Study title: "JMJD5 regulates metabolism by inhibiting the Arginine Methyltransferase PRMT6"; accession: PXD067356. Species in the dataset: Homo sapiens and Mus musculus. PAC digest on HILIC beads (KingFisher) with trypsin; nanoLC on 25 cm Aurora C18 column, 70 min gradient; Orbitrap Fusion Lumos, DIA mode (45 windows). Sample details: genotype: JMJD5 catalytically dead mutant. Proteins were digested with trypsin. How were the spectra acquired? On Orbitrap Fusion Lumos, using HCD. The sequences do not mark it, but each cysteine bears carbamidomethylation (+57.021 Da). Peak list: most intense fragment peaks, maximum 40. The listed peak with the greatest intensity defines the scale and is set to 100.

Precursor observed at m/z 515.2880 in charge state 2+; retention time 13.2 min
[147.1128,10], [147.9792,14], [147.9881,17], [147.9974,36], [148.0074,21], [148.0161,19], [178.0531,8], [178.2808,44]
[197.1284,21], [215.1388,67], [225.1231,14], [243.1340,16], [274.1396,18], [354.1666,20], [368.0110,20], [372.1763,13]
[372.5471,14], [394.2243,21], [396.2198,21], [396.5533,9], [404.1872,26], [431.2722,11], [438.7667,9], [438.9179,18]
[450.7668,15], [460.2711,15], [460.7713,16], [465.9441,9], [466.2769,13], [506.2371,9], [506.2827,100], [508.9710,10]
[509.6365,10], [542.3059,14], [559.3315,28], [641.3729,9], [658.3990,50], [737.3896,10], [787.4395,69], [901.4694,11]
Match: ELEVQRQK (high)
Mods: none; Chemical formula: C43H76N14O15; Theoretical neutral mass: 1028.5615 Da; Explained intensity: 53%; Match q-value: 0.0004; Organism: Homo sapiens; Stretches of unproven order: R6-Q7
Peak labels:
y1 147.1128
a2 215.1388
b2-H2O 225.1231
b2 243.1340
b3-H2O 354.1666
b3 372.1763
y6 2+ 394.2243
y3 431.2722
y7 2+ 450.7668
parent-H2O 2+ 506.2827
y4-NH3 542.3059
y4 559.3315
y5-NH3 641.3729
y5 658.3990
b6-H2O 737.3896
y6 787.4395